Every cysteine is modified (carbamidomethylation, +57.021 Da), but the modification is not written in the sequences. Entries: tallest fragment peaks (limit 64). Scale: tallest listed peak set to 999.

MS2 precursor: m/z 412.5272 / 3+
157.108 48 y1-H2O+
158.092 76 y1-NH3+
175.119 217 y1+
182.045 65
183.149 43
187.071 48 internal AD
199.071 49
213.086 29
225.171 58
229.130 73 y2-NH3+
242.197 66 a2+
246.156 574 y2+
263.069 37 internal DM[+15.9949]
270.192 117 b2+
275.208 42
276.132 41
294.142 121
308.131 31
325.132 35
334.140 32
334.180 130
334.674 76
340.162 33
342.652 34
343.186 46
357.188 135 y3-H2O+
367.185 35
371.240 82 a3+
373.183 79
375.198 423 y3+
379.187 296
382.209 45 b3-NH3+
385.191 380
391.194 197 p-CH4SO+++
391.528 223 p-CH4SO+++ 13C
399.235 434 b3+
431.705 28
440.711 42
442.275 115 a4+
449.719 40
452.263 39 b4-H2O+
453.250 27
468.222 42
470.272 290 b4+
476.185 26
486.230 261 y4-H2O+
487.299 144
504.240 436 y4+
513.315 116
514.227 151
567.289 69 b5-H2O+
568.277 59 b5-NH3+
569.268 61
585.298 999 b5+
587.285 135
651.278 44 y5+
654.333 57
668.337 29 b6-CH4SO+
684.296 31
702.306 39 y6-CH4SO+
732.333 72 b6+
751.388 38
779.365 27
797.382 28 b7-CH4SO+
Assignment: RIEADM[+15.9949]EEAR (prob. 99%)
Monoisotopic mass: 1234.5612 Da
Error: -1.2 ppm
Explained intensity: 67%
Cleavages seen: 8 of 9
Stretches of unproven order: R1-I2

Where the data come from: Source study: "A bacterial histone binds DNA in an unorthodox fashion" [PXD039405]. Experimental condition: organism: Bdellovibrio bacteriovorus; material: cells; extract: whole cell extract; method: Q Exactive, HCD, 120 min gradient. Proteolysis was carried out with trypsin. The experiment used HCD for fragmentation.